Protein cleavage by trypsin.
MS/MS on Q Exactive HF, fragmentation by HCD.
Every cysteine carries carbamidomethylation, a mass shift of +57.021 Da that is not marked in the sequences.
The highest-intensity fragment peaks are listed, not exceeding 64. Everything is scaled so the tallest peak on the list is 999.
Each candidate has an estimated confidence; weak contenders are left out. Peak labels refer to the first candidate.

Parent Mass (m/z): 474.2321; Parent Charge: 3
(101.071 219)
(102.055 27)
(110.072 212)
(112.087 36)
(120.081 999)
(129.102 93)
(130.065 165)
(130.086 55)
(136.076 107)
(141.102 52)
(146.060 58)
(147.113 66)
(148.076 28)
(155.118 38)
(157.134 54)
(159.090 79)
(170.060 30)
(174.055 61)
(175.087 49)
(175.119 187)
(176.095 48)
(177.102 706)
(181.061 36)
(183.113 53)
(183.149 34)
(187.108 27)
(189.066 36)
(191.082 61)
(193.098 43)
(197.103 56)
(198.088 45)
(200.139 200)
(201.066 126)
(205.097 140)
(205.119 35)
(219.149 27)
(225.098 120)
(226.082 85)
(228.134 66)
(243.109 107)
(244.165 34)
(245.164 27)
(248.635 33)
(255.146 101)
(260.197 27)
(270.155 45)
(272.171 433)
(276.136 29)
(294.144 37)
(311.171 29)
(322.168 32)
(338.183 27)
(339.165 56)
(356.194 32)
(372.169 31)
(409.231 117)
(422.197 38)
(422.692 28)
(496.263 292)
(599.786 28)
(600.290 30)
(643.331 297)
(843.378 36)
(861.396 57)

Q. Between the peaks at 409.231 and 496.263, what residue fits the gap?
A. The difference is 87.032, which corresponds to serine (S), residue mass 87.032.

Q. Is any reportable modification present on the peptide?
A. Yes. Reportable: dioxidation on W6.

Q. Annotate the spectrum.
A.
175.119 → y1 +R
272.171 → y2 +P
409.231 → y3 +H
205.119 → y3++
496.263 → y4 +S
248.635 → y4++
643.331 → y5 +F
322.168 → y5++
861.396 → y6 +W[+31.9898]
205.097 → b2 +GF
255.146 → y2-NH3
422.197 → y6-H2O++
422.692 → y6-NH3++
599.786 → y9-H2O++
177.102 → a2
197.103 → int(SH-CO)
200.139 → int(NL-CO)
225.098 → int(SH)
228.134 → int(NL)
243.109 → int(QN)
276.136 → int(FQ)
356.194 → int(QNL)
372.169 → int(FSH)
101.071 → immonium Q
110.072 → immonium H
112.087 → immonium R-NH3
120.081 → immonium F
159.090 → immonium W
600.290 → y9-H2O++ 13C

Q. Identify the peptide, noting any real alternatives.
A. GFQNLW[+31.9898]FSHPR
Certainty: highly likely, 90%